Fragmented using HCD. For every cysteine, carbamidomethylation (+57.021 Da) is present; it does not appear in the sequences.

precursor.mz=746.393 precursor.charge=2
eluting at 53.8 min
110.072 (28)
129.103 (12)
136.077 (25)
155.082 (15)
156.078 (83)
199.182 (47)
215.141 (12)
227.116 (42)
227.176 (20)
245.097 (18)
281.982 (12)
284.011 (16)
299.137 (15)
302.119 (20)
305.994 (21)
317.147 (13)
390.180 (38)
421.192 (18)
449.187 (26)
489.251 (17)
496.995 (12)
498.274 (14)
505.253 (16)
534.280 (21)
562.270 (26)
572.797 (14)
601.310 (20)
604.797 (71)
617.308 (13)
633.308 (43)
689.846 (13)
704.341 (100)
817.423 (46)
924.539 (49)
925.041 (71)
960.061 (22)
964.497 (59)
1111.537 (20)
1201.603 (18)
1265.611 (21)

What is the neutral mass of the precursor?
Take the m/z, subtract 1.00728, multiply what remains by 2, and you get 1490.771 Da.

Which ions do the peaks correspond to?
704.341 y(6)
156.078 y(1)
604.797 y(10) 2+
964.497 y(8)
199.182 a(2)
817.423 y(7)
633.308 y(11) 2+
227.116 y(2)
390.180 y(3)
110.072 imm H
449.187 int(GPM[Oxidation]F)
136.077 imm Y
1265.611 y(11)
302.119 int(GPM[Oxidation])
1111.537 y(9)
601.310 y(11)-CH4SO 2+
227.176 b(2)
245.097 int(PM[Oxidation])
1201.603 y(11)-CH4SO
489.251 y(4)
505.253 int(PM[Oxidation]FI)
155.082 int(GP)
572.797 y(10)-CH4SO 2+
689.846 y(12) 2+
617.308 y(5)

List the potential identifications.
ILGPM[Oxidation]FISQVYAH [99%]